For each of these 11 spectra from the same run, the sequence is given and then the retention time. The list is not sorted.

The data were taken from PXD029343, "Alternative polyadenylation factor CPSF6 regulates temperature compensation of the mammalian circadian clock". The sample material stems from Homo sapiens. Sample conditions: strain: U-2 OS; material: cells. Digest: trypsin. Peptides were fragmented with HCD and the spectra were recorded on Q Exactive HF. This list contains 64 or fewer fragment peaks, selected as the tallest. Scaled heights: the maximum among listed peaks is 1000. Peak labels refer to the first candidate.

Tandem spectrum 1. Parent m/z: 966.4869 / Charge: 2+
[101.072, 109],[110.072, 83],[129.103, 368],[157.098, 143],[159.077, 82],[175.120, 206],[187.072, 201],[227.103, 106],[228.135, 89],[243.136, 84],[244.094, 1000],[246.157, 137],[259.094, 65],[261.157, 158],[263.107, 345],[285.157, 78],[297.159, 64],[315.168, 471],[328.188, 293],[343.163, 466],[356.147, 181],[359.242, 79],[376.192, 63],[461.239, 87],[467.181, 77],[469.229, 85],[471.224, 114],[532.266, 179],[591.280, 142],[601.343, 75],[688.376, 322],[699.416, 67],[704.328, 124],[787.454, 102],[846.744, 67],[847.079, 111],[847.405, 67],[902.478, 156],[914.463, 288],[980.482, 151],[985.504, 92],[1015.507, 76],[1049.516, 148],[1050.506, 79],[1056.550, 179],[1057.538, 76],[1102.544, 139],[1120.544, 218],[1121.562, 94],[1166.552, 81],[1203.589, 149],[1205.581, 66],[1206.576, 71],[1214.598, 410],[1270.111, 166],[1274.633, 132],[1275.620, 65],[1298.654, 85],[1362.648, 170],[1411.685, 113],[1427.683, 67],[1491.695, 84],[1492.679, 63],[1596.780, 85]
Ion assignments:
175.120 y(1)+ +R
246.157 y(2)+ +A
359.242 y(3)+ +L
601.343 y(5)+ +NQ
688.376 y(6)+ +S
902.478 y(8)+ +DV
1049.516 y(9)+ +M[+15.9949]
1120.544 y(10)+ +A
1362.648 y(12)+ +NQ
1491.695 y(13)+ +E
328.188 b(3)+ +VDI
985.504 y(9)-CH4SO+
1056.550 y(10)-CH4SO+
1102.544 y(10)-H2O+
1298.654 y(12)-CH4SO+
101.072 imm Q
Suggested sequence: VDILENQAM[+15.9949]DVSNQLAR
Confidence in the match: 99%
Next best: none
Likely also present: DAGVQPEEISYINAHATSTPLGDAAENK (3+), giving b(2)+ 187.072, b(3)+ 244.094, y(2)+ 261.157, b(4)+ 343.163, y(4)+ 461.239, b(5)+ 471.224, y(7)+ 704.328, y(9)+ 914.463, y(10)+ 1015.507, y(12)+ 1203.589, y(13)+ 1274.633, y(14)+ 1411.685
Retention time: 69.5 min

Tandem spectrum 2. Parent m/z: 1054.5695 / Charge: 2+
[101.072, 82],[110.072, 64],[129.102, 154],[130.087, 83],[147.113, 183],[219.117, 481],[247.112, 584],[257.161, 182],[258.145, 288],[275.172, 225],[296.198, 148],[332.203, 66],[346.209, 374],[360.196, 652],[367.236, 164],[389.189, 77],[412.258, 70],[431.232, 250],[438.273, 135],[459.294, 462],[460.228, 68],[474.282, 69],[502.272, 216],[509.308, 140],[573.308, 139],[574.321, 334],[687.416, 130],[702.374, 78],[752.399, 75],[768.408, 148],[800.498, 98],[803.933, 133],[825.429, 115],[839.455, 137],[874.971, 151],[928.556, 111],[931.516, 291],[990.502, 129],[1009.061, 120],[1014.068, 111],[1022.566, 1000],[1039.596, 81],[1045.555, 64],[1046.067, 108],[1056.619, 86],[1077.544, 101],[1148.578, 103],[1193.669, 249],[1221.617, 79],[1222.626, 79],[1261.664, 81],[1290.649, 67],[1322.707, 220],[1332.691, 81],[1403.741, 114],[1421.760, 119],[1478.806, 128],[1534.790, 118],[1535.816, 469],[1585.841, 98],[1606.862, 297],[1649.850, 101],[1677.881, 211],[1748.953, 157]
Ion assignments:
147.113 y(1)+ +K
275.172 y(2)+ +Q
346.209 y(3)+ +A
459.294 y(4)+ +L
574.321 y(5)+ +D
687.416 y(6)+ +L
800.498 y(7)+ +L
928.556 y(8)+ +Q
1056.619 y(9)+ +Q
1193.669 y(10)+ +H
1322.707 y(11)+ +E
1421.760 y(12)+ +V
1478.806 y(13)+ +G
1535.816 y(14)+ +G
768.408 y(14)++
1606.862 y(15)+ +A
803.933 y(15)++
1677.881 y(16)+ +A
839.455 y(16)++
1748.953 y(17)+ +A
874.971 y(17)++
931.516 y(18)++ +L
247.112 b(2)+ +M[+15.9949]V
360.196 b(3)+ +L
431.232 b(4)+ +A
502.272 b(5)+ +A
573.308 b(6)+ +A
1534.790 b(15)+
1649.850 b(16)+ +D
825.429 b(16)++
129.102 y(1)-H2O+
130.087 y(1)-NH3+
257.161 y(2)-H2O+
258.145 y(2)-NH3+
1039.596 y(9)-NH3+
296.198 b(3)-CH4SO+
367.236 b(4)-CH4SO+
438.273 b(5)-CH4SO+
509.308 b(6)-CH4SO+
1290.649 b(13)-H2O+
1585.841 b(16)-CH4SO+
219.117 a(2)+
332.203 a(3)+
1022.566 parent-CH4SO++
1045.555 parent-H2O++
1046.067 parent-NH3++
101.072 imm Q
110.072 imm H
Suggested sequence: M[+15.9949]VLAAAGGVEHQQLLDLAQK
Confidence in the match: 99%
Next best: none
Retention time: 65.3 min

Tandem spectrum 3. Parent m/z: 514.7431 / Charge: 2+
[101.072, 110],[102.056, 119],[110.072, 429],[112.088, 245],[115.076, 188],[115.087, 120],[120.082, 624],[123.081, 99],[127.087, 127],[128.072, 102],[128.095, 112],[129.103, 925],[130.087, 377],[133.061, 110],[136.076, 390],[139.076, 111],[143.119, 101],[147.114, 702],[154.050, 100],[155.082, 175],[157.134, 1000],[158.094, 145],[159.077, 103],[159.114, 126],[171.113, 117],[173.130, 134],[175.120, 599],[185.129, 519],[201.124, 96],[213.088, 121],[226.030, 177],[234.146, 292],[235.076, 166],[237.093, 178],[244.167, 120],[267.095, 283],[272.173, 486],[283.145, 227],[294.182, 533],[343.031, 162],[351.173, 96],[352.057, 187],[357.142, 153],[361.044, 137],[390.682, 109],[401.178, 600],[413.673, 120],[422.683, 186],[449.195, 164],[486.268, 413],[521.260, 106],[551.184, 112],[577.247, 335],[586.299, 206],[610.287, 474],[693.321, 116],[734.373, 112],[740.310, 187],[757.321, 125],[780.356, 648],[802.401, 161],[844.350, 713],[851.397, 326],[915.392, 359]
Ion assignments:
147.114 y(1)+ +K
294.182 y(2)+ +F
610.287 y(5)+ +SND
757.321 y(6)+ +M[+15.9949]
844.350 y(7)+ +S
422.683 y(7)++
915.392 y(8)+ +A
185.129 b(2)+ +LA
129.103 y(1)-H2O+
130.087 y(1)-NH3+
693.321 y(6)-CH4SO+
780.356 y(7)-CH4SO+
390.682 y(7)-CH4SO++
413.673 y(7)-H2O++
851.397 y(8)-CH4SO+
449.195 y(8)-H2O++
157.134 a(2)+
244.167 a(3)+
120.082 imm F
Suggested sequence: LASM[+15.9949]SNDFK
Confidence in the match: 99%
Next best: none
Retention time: 17.7 min

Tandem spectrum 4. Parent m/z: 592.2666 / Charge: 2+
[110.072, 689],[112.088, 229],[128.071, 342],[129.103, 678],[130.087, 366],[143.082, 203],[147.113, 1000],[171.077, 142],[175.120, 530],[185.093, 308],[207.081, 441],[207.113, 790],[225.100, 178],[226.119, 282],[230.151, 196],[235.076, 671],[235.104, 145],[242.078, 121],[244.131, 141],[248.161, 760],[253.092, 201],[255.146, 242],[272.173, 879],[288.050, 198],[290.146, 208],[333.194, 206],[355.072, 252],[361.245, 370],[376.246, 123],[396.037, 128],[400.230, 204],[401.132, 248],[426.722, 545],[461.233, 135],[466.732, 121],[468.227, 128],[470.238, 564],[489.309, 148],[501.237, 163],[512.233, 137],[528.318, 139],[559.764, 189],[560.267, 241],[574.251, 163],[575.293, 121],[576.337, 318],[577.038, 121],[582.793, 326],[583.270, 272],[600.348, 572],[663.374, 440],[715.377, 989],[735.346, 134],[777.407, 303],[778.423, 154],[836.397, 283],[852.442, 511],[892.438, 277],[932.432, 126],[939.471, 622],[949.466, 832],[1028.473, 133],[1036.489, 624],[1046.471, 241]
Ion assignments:
147.113 y(1)+ +K
248.161 y(2)+ +T
361.245 y(3)+ +L
489.309 y(4)+ +Q
576.337 y(5)+ +S
663.374 y(6)+ +S
777.407 y(7)+ +N
892.438 y(8)+ +D
949.466 y(9)+ +G
1036.489 y(10)+ +S
235.076 b(2)+ +M[+15.9949]S
129.103 y(1)-H2O+
130.087 y(1)-NH3+
230.151 y(2)-H2O+
932.432 y(9)-NH3+
171.077 b(2)-CH4SO+
207.081 a(2)+
560.267 parent-CH4SO++
583.270 parent-H2O++
Suggested sequence: M[+15.9949]SGDNSSQLTK
Confidence in the match: 99%
Next best: none
Retention time: 8.7 min

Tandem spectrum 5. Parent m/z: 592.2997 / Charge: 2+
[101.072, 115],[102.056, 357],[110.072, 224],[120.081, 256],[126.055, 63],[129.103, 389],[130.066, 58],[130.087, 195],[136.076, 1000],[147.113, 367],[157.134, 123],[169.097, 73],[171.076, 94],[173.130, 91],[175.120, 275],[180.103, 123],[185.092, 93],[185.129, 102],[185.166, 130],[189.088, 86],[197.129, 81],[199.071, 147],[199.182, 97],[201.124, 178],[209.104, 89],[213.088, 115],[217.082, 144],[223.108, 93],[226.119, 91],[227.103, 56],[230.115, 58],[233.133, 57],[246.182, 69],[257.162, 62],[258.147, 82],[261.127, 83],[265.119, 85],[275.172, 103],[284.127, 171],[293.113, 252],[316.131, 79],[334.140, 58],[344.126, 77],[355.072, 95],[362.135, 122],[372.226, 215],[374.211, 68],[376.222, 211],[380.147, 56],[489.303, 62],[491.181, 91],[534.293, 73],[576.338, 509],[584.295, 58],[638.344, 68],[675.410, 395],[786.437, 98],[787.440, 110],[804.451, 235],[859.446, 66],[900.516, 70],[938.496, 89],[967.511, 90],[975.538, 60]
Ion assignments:
147.113 y(1)+ +K
275.172 y(2)+ +Q
376.222 y(3)+ +T
489.303 y(4)+ +L
576.338 y(5)+ +S
675.410 y(6)+ +V
804.451 y(7)+ +E
967.511 y(8)+ +Y
217.082 b(2)+ +ES
380.147 b(3)+ +Y
129.103 y(1)-H2O+
130.087 y(1)-NH3+
257.162 y(2)-H2O+
258.147 y(2)-NH3+
786.437 y(7)-H2O+
199.071 b(2)-H2O+
362.135 b(3)-H2O+
491.181 b(4)-H2O+
102.056 a(1)+
189.088 a(2)+
173.130 int(SL-CO)
201.124 int(SL)
230.115 int(TQ)
265.119 int(YE-CO)
293.113 int(YE)
101.072 imm Q
136.076 imm Y
Suggested sequence: ESYEVSLTQK
Confidence in the match: 99%
Next best: none
Retention time: 39.7 min

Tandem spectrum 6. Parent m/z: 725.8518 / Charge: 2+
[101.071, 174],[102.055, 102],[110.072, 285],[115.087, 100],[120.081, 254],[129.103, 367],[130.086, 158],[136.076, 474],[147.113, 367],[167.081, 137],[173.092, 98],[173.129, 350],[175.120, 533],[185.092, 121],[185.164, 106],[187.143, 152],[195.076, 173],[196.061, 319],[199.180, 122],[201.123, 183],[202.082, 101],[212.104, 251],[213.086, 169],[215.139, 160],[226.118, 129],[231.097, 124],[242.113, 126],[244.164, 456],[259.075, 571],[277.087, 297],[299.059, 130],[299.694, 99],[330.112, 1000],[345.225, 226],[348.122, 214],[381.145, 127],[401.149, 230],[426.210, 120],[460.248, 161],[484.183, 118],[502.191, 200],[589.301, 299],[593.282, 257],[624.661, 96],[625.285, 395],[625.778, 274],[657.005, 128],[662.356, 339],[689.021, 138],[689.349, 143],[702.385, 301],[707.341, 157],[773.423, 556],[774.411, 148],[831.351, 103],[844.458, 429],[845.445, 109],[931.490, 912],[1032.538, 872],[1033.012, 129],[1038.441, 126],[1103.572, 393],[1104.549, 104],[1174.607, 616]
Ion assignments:
175.120 y(1)+ +R
345.225 y(3)+ +AV
460.248 y(4)+ +D
589.301 y(5)+ +E
702.385 y(6)+ +I
773.423 y(7)+ +A
844.458 y(8)+ +A
931.490 y(9)+ +S
1032.538 y(10)+ +T
1103.572 y(11)+ +A
1174.607 y(12)+ +A
277.087 b(2)+ +EM[+15.9949]
348.122 b(3)+ +A
213.086 b(2)-CH4SO+
259.075 b(2)-H2O+
330.112 b(3)-H2O+
401.149 b(4)-H2O+
502.191 b(5)-H2O+
102.055 a(1)+
173.092 int(AT)
Suggested sequence: EM[+15.9949]AATSAAIEDAVR
Confidence in the match: 99%
Next best: none
Retention time: 46.0 min

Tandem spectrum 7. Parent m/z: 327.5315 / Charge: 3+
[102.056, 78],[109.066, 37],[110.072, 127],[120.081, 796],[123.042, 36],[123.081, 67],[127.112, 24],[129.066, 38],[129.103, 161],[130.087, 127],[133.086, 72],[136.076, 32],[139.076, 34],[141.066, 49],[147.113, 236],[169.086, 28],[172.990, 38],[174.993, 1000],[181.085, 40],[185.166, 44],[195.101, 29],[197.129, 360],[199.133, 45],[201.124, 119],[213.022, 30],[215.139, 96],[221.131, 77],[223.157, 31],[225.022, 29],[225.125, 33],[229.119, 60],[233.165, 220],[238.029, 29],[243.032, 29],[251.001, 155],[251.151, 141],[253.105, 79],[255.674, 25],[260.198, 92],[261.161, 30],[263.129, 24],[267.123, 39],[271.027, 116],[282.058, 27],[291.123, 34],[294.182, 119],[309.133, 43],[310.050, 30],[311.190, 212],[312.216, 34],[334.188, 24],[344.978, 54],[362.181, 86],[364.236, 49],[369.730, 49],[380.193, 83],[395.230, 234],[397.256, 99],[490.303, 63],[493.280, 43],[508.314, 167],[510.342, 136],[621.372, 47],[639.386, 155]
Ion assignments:
147.113 y(1)+ +K
260.198 y(2)+ +L
397.256 y(3)+ +H
199.133 y(3)++
510.342 y(4)+ +L
255.674 y(4)++
639.386 y(5)+ +E
369.730 y(6)++ +V
129.103 y(1)-H2O+
130.087 y(1)-NH3+
621.372 y(5)-H2O+
311.190 y(5)-H2O++
225.125 b(2)-H2O+
102.056 a(1)+
215.139 a(2)+
362.181 int(ELH-H2O)
364.236 int(LHL)
380.193 int(ELH)
493.280 int(ELHL)
110.072 imm H
Suggested sequence: ELVELHLK
Confidence in the match: 99%
Next best: none
Retention time: 49.1 min

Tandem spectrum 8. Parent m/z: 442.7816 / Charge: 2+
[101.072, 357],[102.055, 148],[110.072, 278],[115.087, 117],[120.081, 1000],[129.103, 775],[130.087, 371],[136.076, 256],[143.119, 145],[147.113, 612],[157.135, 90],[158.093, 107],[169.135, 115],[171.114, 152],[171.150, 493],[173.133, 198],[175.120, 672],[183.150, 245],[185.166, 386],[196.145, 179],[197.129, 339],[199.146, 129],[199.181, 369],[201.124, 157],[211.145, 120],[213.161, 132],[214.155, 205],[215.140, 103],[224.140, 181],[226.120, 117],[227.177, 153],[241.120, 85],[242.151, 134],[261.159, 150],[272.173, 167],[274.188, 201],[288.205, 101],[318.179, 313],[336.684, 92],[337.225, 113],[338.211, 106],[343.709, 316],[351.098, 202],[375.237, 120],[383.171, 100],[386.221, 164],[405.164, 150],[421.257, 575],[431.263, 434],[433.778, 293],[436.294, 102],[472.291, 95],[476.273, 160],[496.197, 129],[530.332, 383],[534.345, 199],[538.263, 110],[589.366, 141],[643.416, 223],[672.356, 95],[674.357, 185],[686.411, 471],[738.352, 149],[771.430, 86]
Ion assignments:
147.113 y(1)+ +K
261.159 y(2)+ +N
318.179 y(3)+ +G
431.263 y(4)+ +L
530.332 y(5)+ +V
643.416 y(6)+ +I
242.151 b(2)+ +QL
129.103 y(1)-H2O+
130.087 y(1)-NH3+
224.140 b(2)-H2O+
337.225 b(3)-H2O+
338.211 b(3)-NH3+
436.294 b(4)-H2O+
101.072 a(1)+
214.155 a(2)+
433.778 parent-H2O++
Suggested sequence: QLIVLGNK
Confidence in the match: 99%
Next best: none
Retention time: 46.1 min

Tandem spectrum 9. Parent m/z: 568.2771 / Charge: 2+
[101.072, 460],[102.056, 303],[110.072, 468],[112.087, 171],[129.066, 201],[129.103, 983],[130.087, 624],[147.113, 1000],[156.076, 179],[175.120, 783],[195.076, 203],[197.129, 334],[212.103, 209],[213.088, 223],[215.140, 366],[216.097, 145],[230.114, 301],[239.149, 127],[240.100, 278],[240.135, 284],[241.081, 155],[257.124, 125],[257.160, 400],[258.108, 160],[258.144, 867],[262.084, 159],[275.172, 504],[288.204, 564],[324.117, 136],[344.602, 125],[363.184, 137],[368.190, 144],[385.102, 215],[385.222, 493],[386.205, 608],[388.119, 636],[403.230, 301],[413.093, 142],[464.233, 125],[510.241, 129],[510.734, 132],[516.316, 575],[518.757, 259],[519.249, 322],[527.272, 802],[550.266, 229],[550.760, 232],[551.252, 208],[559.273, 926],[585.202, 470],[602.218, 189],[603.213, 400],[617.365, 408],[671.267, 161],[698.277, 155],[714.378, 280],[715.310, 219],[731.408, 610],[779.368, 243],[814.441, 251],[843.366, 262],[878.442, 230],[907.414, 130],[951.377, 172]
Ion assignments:
147.113 y(1)+ +K
275.172 y(2)+ +Q
403.230 y(3)+ +Q
516.316 y(4)+ +L
617.365 y(5)+ +T
731.408 y(6)+ +N
878.442 y(7)+ +M[+15.9949]
258.108 b(2)+ +QE
129.103 y(1)-H2O+
130.087 y(1)-NH3+
257.160 y(2)-H2O+
258.144 y(2)-NH3+
385.222 y(3)-H2O+
386.205 y(3)-NH3+
714.378 y(6)-NH3+
814.441 y(7)-CH4SO+
240.100 b(2)-H2O+
241.081 b(2)-NH3+
388.119 b(3)-NH3+
603.213 b(5)-NH3+
715.310 b(6)-H2O+
843.366 b(7)-H2O+
101.072 a(1)+
230.114 a(2)+
559.273 parent-H2O++
197.129 int(TL-H2O)
215.140 int(TL)
216.097 int(NT)
257.124 int(QQ)
262.084 int(M[+15.9949]N)
102.056 imm E
Suggested sequence: QEM[+15.9949]NTLQQK
Confidence in the match: 99%
Next best: none
Retention time: 8.1 min

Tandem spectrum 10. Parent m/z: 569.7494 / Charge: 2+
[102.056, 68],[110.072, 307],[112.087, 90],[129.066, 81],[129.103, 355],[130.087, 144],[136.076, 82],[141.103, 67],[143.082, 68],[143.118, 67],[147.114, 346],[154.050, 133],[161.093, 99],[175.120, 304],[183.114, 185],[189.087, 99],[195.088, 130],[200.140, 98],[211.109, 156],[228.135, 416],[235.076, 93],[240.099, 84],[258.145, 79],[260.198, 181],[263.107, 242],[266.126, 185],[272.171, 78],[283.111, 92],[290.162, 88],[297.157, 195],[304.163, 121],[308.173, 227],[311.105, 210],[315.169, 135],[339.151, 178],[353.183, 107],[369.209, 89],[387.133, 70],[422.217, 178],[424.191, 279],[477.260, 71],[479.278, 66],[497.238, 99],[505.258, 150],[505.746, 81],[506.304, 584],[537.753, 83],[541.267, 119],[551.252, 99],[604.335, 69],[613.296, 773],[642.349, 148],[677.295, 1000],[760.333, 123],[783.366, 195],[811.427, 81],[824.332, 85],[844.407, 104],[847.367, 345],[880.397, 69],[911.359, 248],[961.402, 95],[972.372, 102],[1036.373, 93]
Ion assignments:
175.120 y(1)+ +R
304.163 y(2)+ +E
677.295 y(5)+ +PM[+15.9949]E
339.151 y(5)++
824.332 y(6)+ +M[+15.9949]
911.359 y(7)+ +S
228.135 b(2)+ +LN
315.169 b(3)+ +S
613.296 y(5)-CH4SO+
760.333 y(6)-CH4SO+
847.367 y(7)-CH4SO+
961.402 y(8)-CH4SO+
211.109 b(2)-NH3+
297.157 b(3)-H2O+
200.140 a(2)+
537.753 parent-CH4SO++
102.056 imm E
112.087 imm R-NH3
Suggested sequence: LNSM[+15.9949]PM[+15.9949]EER
Confidence in the match: 99%
Next best: none
Retention time: 10.7 min

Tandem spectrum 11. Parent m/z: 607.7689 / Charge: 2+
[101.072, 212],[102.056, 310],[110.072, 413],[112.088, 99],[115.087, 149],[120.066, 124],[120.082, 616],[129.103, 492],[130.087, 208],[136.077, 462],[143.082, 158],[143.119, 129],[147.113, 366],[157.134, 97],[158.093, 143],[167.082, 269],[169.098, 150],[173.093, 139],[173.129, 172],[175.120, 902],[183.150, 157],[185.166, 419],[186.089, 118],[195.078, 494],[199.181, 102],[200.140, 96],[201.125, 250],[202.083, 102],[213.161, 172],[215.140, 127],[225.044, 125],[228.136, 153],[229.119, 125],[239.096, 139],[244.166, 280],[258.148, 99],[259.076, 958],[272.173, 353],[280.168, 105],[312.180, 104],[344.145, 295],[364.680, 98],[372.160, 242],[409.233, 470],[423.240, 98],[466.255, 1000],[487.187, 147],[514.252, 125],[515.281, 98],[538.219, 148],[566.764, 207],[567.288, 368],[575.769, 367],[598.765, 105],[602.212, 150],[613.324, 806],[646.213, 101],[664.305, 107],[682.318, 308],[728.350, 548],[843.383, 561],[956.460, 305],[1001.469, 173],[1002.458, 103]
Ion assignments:
175.120 y(1)+ +R
312.180 y(2)+ +H
409.233 y(3)+ +P
466.255 y(4)+ +G
613.324 y(5)+ +F
728.350 y(6)+ +D
364.680 y(6)++
843.383 y(7)+ +D
956.460 y(8)+ +L
259.076 b(2)+ +[-17.0265]-QM[+15.9949]
372.160 b(3)+ +L
487.187 b(4)+ +D
602.212 b(5)+ +D
158.093 y(1)-NH3+
195.078 b(2)-CH4SO+
538.219 b(5)-CH4SO+
575.769 parent-CH4SO++
598.765 parent-H2O++
201.125 int(LD-CO)
229.119 int(LD)
344.145 int(LDD)
101.072 imm Q
110.072 imm H
112.088 imm R-NH3
120.082 imm F
Suggested sequence: [-17.0265]-QM[+15.9949]LDDFGPHR
Confidence in the match: 99%
Next best: none
Retention time: 50.0 min